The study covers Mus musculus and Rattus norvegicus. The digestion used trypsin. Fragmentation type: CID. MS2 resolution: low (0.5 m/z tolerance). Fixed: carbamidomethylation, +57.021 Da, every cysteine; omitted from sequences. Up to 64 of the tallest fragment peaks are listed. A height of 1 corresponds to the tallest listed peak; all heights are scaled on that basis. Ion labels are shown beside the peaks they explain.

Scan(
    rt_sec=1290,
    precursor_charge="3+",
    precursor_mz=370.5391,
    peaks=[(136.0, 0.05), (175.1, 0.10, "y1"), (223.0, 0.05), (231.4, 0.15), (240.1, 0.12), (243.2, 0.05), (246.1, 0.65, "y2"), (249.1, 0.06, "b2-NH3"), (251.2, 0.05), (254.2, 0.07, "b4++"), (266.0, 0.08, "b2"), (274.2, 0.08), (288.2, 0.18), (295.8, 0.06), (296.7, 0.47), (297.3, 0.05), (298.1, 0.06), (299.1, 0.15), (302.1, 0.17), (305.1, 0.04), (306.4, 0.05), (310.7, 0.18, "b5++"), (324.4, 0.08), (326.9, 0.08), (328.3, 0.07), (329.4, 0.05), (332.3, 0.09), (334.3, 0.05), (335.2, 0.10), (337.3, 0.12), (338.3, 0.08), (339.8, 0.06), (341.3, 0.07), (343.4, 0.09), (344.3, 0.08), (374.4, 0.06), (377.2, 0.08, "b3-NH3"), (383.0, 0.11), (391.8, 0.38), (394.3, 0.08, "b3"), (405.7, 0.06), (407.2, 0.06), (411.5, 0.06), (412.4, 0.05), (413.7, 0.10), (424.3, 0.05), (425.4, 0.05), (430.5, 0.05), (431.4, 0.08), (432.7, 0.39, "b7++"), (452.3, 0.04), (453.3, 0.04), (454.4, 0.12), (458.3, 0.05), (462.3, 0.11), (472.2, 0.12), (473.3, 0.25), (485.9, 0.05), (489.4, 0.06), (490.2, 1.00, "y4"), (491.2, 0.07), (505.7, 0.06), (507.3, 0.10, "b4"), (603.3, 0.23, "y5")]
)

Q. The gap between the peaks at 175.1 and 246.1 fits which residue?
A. Here the gap is 71.0, a match for alanine (A) with its residue mass of 71.0.

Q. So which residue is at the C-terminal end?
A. Arginine (R).

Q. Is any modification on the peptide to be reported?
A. The answer is no.

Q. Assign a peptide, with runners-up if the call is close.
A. KHQLLEDAR
ID confidence: very strong, 99%

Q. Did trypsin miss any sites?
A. The chain stayed uncut after K1, which makes 1.